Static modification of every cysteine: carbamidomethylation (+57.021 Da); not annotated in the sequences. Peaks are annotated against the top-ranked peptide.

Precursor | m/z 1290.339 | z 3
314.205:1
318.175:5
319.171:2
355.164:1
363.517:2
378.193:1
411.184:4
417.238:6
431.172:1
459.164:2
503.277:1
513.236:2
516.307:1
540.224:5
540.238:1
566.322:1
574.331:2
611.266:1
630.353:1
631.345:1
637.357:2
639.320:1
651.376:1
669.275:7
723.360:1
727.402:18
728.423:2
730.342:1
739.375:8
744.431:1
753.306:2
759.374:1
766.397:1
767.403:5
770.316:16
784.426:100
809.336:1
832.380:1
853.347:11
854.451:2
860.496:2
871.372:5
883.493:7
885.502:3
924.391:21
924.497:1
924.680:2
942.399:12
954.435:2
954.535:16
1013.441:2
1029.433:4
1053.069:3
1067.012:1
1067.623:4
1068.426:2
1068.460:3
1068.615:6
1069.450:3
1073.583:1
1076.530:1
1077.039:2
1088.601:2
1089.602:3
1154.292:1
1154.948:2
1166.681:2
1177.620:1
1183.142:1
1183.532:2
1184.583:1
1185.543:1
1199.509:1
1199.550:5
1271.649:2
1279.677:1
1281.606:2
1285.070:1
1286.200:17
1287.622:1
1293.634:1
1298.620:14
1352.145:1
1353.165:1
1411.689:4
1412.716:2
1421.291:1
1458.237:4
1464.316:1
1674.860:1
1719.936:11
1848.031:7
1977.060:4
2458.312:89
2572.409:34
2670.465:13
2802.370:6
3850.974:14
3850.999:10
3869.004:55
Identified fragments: y3 = 318.175, y4 = 417.238, y5 = 516.307, y7 = 630.353, y8 = 727.402, y9 = 784.426, y10 = 883.493, y11 = 954.535, y12 = 1067.623, y13 = 1166.681, y18 = 1719.936, y19 = 1848.031, y20 = 1977.060, y21^2+ = 1053.069, y22^2+ = 1088.601, y25 = 2458.312, y26^2+ = 1286.200, y27 = 2670.465, y30^2+ = 1464.316, b4 = 411.184, b5 = 540.224, b6 = 669.275, b7 = 770.316, b8 = 871.372, b9 = 942.399, b10 = 1029.433, b12 = 1199.550, b13 = 1298.620, b14 = 1411.689, b25^2+ = 1287.622, b26^2+ = 1352.145, b27 = 2802.370, b28^2+ = 1458.237, y9-NH3 = 767.403, b7-NH3 = 753.306, b8-H2O = 853.347, b9-H2O = 924.391, b11-H2O = 1068.460, b11-NH3 = 1069.450, b13-NH3 = 1281.606, b21-NH3^2+ = 1067.012, int. AEET = 431.172
Peptide: (pyro)-QVEAEETTASGIVLPGQAQEKPQQAEVIAVGPGGVVNGK
Estimated confidence: 99%
Mods: cyclisation to pyroglutamate on the N-terminus
Elemental formula: C167H274N46O59
Calculated mass: 3867.9854 Da
Explained intensity: 69%
Backbone bonds with an ion: 26 of 38
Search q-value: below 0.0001

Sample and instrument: For digestion, trypsin was used.